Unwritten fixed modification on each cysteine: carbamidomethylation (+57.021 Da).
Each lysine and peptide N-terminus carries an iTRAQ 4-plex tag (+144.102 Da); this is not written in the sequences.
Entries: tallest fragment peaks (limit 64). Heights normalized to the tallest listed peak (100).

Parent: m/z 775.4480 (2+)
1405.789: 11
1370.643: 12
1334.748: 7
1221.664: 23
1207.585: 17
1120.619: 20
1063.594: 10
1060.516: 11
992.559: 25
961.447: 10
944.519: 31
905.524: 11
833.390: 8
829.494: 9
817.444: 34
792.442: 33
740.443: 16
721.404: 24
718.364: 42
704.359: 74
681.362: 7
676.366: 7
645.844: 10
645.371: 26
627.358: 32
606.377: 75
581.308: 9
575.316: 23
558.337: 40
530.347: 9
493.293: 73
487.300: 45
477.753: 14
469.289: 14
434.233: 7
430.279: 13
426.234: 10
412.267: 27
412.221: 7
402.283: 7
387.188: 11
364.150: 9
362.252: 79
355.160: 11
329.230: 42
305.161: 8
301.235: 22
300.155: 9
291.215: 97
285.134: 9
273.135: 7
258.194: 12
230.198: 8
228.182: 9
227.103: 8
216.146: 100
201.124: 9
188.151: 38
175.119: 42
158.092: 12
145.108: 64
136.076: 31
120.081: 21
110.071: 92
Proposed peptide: AITGASLADIMAK, probability 99%
PTMs: only the fixed ones
Elemental formula: C62[13C]6H120N16[15N]2O20S
Theoretical neutral mass: 1548.8789 Da
Intensity explained: 63%
Cleavages seen: 12 of 12
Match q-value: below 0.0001
Taxon: Mus musculus
Precursor neutral mass: 1548.881 Da
Stretches of unproven order: none
Peak labels: {"intact tag": 145.108, "a_1": 188.151, "int SL": 201.124, "b_1": 216.146, "y_1": 291.215, "int LAD": 300.155, "a_2": 301.235, "b_2": 329.230, "y_2": 362.252, "int SLAD": 387.188, "a_3": 402.283, "b_3-H2O": 412.267, "b_3": 430.279, "b_4-H2O": 469.289, "b_4": 487.300, "y_3": 493.293, "b_5": 558.337, "y_4": 606.377, "b_6-H2O": 627.358, "b_6": 645.371, "y_5": 721.404, "b_7-H2O": 740.443, "y_6": 792.442, "b_8": 829.494, "y_7": 905.524, "b_9": 944.519, "y_8": 992.559, "y_9": 1063.594, "y_10": 1120.619, "y_11": 1221.664, "y_12": 1334.748}

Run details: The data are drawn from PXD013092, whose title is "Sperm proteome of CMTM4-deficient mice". Source organism: Mus musculus. Sample details: material: sperm; itraq mix: Cmtm4 knockout and wild type. Proteins were proteolysed with trypsin. Instrument | Q Exactive.